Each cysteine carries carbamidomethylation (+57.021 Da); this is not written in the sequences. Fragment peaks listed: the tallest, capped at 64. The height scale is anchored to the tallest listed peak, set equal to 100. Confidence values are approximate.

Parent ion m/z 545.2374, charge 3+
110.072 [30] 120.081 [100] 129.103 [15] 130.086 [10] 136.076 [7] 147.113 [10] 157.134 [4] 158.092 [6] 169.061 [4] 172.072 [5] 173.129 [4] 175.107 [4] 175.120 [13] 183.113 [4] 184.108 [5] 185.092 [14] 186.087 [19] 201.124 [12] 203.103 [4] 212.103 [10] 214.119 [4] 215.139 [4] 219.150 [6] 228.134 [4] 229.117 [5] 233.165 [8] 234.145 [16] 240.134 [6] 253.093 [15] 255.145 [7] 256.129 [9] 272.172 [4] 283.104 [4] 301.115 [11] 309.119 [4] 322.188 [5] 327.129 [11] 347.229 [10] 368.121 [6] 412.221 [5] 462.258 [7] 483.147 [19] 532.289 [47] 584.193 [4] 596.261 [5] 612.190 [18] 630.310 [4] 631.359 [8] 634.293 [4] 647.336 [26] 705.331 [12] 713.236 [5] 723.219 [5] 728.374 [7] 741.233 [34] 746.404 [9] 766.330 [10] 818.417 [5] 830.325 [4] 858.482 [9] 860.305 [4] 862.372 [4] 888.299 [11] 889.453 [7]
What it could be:
- HDDDEEFVNADLSK, probability 0.99
Modified residues: none; Elemental formula: C68H100N18O29; Protein's organism: Spodoptera frugiperda; Precursor neutral mass: 1632.690 Da; Stretches of unproven order: H1-D2, N9-A10
Assignments: 110.072 imm H | 120.081 imm F | 129.103 y1-H2O | 130.086 y1-NH3 | 147.113 y1 | 158.092 internal-NA-CO | 173.129 internal-LS-CO | 183.113 internal-LS-H2O | 186.087 internal-NA | 201.124 internal-LS | 214.119 internal-VN | 229.117 internal-DL | 234.145 y2 | 253.093 b2 | 301.115 internal-NAD | 347.229 y3 | 368.121 b3 | 462.258 y4 | 483.147 b4 | 584.193 a5 | 612.190 b5 | 630.310 y6-NH3 | 647.336 y6 | 713.236 a6 | 723.219 b6-H2O | 741.233 b6 | 746.404 y7 | 860.305 a7 | 888.299 b7

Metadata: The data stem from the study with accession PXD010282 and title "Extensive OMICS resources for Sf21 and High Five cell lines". The study covers Spodoptera frugiperda and Trichoplusia ni. The sample: strain: Sf21; material: cells; extract: tryptic peptides, high pH reversed-phase prefractionated; method: MaxQuant Andromeda peak list, HCD FTMS. Protease for the digest: trypsin. Peaks come from MaxQuant's processed lists, in which most multiply charged fragments are given as 1+.